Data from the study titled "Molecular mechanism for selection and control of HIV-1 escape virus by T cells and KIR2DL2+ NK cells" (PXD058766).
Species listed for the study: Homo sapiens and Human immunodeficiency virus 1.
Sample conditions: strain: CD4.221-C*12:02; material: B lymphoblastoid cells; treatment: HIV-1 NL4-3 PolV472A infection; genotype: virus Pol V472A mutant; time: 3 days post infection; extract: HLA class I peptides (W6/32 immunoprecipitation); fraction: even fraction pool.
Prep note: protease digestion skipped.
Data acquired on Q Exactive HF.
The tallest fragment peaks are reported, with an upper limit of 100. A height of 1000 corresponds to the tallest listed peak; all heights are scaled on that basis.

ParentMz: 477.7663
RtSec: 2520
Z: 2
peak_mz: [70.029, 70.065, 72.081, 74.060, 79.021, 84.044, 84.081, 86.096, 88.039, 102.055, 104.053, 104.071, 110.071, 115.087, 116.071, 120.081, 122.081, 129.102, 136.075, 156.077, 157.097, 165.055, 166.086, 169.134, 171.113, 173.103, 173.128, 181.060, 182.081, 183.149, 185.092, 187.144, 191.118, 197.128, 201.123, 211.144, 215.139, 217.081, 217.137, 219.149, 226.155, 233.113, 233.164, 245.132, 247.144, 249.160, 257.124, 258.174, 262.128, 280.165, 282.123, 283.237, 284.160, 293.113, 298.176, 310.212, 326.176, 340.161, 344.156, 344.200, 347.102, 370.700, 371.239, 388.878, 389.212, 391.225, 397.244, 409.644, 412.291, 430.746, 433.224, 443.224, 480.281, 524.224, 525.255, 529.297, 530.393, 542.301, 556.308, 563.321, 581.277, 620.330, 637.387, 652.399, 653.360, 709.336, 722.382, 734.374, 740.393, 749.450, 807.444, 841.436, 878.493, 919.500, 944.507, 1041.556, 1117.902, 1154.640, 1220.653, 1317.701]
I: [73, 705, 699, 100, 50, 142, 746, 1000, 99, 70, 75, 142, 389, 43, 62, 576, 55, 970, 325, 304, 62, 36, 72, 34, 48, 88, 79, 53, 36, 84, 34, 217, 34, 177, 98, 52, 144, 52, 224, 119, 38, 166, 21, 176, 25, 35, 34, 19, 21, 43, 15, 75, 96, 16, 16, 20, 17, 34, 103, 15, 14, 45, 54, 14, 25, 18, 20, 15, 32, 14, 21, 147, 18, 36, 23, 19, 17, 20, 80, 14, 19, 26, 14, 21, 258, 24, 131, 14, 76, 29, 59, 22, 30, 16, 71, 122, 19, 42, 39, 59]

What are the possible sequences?
LTSPIVSTH [confident]

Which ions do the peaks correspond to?
| m/z | ion |
|---|---|
| 156.077 | y1 +H |
| 257.124 | y2 +T |
| 344.156 | y3 +S |
| 443.224 | y4 +V |
| 556.308 | y5 +I |
| 653.360 | y6 +P |
| 740.393 | y7 +S |
| 370.700 | y7 2+ |
| 841.436 | y8 +T |
| 215.139 | b2 +LT |
| 722.382 | y7-H2O |
| 197.128 | b2-H2O |
| 284.160 | b3-H2O |
| 187.144 | a2 |
| 157.097 | int SP-CO |
| 183.149 | int PI-CO |
| 185.092 | int SP |
| 211.144 | int PI |
| 280.165 | int SPI-H2O |
| 298.176 | int SPI |
| 310.212 | int PIV |
| 397.244 | int SPIV |
| 70.065 | imm P |
| 72.081 | imm V |
| 74.060 | imm T |
| 86.096 | imm L/I |
| 110.071 | imm H |

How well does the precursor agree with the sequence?
m/z (calc) = 477.7664; error = -0.2 ppm.

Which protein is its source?
Ankyrin repeat domain-containing protein 13D (ANKRD13D, Q6ZTN6, Homo sapiens), residues 226 to 234.

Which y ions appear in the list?
y1, y2, y3, y4, y5, y6, y7 and y8.